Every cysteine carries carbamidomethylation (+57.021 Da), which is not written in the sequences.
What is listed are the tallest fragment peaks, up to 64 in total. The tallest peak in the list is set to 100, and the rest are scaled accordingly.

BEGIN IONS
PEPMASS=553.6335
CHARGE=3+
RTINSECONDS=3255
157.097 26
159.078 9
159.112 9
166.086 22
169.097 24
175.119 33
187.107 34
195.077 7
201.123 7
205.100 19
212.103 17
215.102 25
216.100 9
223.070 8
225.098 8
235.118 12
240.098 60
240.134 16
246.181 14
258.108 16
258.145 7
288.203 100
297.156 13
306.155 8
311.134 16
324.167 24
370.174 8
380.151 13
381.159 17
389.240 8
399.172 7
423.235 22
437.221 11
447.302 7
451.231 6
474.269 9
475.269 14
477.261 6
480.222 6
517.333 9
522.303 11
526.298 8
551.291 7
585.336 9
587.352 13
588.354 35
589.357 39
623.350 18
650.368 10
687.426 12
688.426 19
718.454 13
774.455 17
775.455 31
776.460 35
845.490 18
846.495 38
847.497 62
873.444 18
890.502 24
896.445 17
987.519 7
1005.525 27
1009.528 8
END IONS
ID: VSHVVQLGDTPHLEK
Estimated confidence: 99%
Elemental formula: C73H119N21O23
Calculated mass: 1657.8788 Da
Error: -0.1 ppm
Share of listed intensity explained: 18%
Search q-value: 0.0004
From protein: ATP synthase gamma chain (atpG, Q1LHK9)
Position in protein: 134-148
Observed mass: 1657.879 Da
Peptide ends: one end was not made by the enzyme
Stretches of unproven order: V1-S2, G8-T10, L13-K15
Explained peaks:
159.112 a2
169.097 b2-H2O
187.107 b2
258.145 y2-H2O
306.155 b3-H2O
324.167 b3
389.240 y3
423.235 b4
522.303 b5
526.298 y4
623.350 y5
650.368 b6
896.445 y8
1009.528 y9

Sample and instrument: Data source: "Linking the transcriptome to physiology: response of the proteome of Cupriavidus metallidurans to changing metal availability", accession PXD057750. The biological source of the sample is Cupriavidus metallidurans CH34. Cupriavidus metallidurans CH34 and its plasmid-free derivative AE104 were challenged with a toxic metal mix or starved of metals with EDTA and compared with untreated controls. Label-free bottom-up proteomics measured the proteome changes after 3 hours (1.5 cell duplications), in soluble and membrane fractions. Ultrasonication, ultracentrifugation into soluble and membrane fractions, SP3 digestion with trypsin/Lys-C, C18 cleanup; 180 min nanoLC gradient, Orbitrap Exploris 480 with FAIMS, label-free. The sample: medium: Tris-buffered mineral salt medium with sodium gluconate. The proteins underwent trypsin digestion. The instrument was Orbitrap Exploris 480, and the fragmentation method was HCD.